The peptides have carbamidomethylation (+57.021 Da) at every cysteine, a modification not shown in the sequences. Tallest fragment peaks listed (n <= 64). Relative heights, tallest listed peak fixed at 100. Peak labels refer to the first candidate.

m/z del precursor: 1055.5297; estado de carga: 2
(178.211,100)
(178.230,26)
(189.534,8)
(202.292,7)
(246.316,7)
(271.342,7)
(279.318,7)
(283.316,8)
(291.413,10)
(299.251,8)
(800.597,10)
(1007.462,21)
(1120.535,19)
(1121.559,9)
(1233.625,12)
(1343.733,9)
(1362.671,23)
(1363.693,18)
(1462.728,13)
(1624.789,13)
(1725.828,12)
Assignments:
1362.67 → y11+
1007.46 → y8+
1120.54 → y9+
1624.79 → y13+
1725.83 → y14+
1233.63 → y10+
Top candidate: VGEVTYVELLMDAEGK[GG]SR, good
Mods: a diglycine remnant of ubiquitin on K16 | Matched intensity: 29% | Bond coverage: 6 of 17 | Source protein: Heterogeneous nuclear ribonucleoprotein M (HNRNPM, P52272) | Neutral mass: 2109.045 Da

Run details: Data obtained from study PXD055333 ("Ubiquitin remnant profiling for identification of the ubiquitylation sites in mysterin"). The sample under study is from Homo sapiens. The sample: strain: HEK293T; material: cells; genotype: mysterin RING finger and ATPase mutant (H4014N/K2426A/K2775A) overexpression; extract: K-ε-GG ubiquitin remnant peptide enrichment. The proteins had been digested by trypsin. Mass spectrometer: Orbitrap Fusion Lumos. Fragmentation method: HCD.